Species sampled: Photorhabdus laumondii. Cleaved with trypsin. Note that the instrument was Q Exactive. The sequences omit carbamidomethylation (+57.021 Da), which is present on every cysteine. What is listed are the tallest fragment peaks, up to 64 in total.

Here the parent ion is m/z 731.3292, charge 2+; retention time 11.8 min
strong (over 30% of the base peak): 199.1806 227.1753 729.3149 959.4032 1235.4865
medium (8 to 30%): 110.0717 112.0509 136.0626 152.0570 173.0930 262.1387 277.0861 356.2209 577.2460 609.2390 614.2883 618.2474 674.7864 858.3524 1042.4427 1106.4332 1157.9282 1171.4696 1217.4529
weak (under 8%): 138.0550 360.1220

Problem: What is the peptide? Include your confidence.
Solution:
* IIEM[Oxidation]TEN[Deamidated]GGTHDK (prob. 98%)

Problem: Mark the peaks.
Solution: 110.0717: Imm-H, 199.1806: a2, 227.1753: b2, 262.1387: y2, 277.0861: internal-EM[Oxidation], 356.2209: b3, 609.2390: y11-H2O++, 614.2883: y6, 618.2474: y11++, 674.7864: y12++, 729.3149: y7, 858.3524: y8, 959.4032: y9, 1042.4427: y10-CH4SO, 1106.4332: y10, 1171.4696: y11-CH4SO, 1235.4865: y11

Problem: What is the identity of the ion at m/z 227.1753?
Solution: m/z 227.1753 is b2: the first 2 residues (II), charge 1+.

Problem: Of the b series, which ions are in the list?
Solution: b2 and b3.

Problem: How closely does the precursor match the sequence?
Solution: We calculate m/z 731.3299, so the error is -1.0 ppm.